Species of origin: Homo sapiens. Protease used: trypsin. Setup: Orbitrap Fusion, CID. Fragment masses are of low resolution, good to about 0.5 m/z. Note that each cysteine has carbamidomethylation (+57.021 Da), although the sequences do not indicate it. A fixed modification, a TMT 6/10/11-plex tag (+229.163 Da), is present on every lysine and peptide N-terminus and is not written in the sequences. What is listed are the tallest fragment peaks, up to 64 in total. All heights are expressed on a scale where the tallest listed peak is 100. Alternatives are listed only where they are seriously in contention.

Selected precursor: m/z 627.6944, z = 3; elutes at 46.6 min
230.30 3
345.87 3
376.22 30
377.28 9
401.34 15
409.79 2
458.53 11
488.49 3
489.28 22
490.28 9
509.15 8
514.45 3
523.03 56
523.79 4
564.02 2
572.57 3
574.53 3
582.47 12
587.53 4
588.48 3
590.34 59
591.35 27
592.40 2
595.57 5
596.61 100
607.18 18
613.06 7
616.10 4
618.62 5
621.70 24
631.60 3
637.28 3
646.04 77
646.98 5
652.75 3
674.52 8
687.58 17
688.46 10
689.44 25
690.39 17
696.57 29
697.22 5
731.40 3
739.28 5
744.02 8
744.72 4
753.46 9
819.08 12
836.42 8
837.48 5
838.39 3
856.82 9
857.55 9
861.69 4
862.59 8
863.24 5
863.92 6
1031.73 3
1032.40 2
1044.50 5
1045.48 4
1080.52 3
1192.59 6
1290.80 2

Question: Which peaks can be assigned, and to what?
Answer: 376.22: y1 +K | 489.28: y2 +L | 590.34: y3 +T | 1044.50: y7 | 523.03: y7++ | 696.57: y10++ +PHL | 646.04: b9++ | 753.46: b11++ +TL | 621.70: precursor-H2O+++ | 377.28: y1 isotope | 591.35: y3 isotope | 1045.48: y7 isotope

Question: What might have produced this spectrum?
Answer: YPPHLNPQDTLK
Est. probability: 90%
Other possibilities: RTNAENEFVTIK isolated at M+1 5%

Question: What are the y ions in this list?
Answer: y1, y2, y3, y7 and y10.

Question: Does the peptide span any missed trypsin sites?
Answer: No missed sites.